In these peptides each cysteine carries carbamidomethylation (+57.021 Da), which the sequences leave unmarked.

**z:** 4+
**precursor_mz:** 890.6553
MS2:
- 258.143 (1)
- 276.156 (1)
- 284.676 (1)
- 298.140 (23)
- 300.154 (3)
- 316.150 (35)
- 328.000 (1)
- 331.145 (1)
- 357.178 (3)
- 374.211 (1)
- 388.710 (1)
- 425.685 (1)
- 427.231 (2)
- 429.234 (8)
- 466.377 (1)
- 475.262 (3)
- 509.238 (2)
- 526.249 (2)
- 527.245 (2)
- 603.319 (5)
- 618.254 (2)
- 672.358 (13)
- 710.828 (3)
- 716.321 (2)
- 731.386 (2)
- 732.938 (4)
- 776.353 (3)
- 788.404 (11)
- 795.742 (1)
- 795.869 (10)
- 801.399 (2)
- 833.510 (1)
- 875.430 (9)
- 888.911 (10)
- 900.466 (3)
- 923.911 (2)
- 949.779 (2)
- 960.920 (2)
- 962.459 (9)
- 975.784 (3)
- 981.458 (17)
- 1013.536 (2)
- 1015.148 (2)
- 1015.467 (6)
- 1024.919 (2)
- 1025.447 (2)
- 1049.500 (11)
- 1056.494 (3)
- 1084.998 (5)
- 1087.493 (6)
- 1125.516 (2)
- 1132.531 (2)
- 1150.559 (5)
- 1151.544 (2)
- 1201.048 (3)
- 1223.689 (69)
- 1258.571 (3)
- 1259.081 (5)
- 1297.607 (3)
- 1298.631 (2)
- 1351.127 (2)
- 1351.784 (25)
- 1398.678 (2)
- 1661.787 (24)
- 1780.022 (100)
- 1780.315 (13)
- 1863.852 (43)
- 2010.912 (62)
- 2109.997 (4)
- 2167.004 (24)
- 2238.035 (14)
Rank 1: ADIGCTPGSGKDYAGVFSDAGLTFTSSSGQQTAQR, carrying a sodium ion in place of a proton (+21.982 Da) at an undetermined site
Estimated confidence: 0.90
Protein match: Complement C3 (C3, P01024) | Residues: 623-657
Fragment assignments: y3 at 374.211; y4 at 475.262; y5 at 603.319; y6 at 731.386; y7 at 788.404; y8 at 875.430; y9 at 962.459; y10 at 1049.500; y11 at 1150.559; y12 at 1297.607; y13 at 1398.678; y17²⁺ at 888.911; y18 at 1863.852; y19 at 2010.912; y20 at 2109.997; y21 at 2167.004; y22 at 2238.035; y23²⁺ at 1201.048; y24²⁺ at 1258.571; y26²⁺ at 1351.127; y29³⁺ at 981.458; y30³⁺ at 1015.148; y32³⁺ at 1087.493; b3 at 300.154; b4 at 357.178; b6 at 618.254; b19²⁺ at 960.920; b21²⁺ at 1024.919; y11-H2O at 1132.531; y18-NH3²⁺ at 923.911; prec²⁺ at 1780.315; IGC internal at 331.145; PGSGK internal at 427.231; y24²⁺ 13C at 1259.081

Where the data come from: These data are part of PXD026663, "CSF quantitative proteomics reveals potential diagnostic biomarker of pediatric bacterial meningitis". The sample analysed here came from Homo sapiens. Peptides were produced with trypsin as the protease. These spectra were measured on Q Exactive. The software merged each recognised isotope cluster into one peak at charge 1.